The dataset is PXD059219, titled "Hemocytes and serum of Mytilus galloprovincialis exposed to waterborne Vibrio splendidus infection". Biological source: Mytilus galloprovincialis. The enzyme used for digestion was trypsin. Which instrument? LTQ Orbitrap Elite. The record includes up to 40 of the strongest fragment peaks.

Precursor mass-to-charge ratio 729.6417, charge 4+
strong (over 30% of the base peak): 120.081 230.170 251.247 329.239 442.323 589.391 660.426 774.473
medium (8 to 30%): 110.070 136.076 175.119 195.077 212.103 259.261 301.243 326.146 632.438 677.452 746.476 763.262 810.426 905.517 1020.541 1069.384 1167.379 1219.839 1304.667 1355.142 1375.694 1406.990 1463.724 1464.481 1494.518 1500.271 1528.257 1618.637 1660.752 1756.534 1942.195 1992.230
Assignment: (tmt)-VLFANPNNQAAIEHFDQMK(tmt)NR 90%
Modified residues: a TMT 6/10/11-plex tag on the N-terminus and a TMT 6/10/11-plex tag on K19 | Theoretical neutral mass: 2914.5278 Da | Bond coverage: 9 of 20
Interpreted peaks: 175.119 (y1); 905.517 (y5); 1020.541 (y6); 1304.667 (y8); 329.239 (b1); 442.323 (b2); 589.391 (b3); 660.426 (b4); 774.473 (b5); 301.243 (a1); 746.476 (a5); 212.103 (NP internal); 326.146 (NPN internal); 110.070 (Imm-H); 120.081 (Imm-F); 230.170 (whole tag)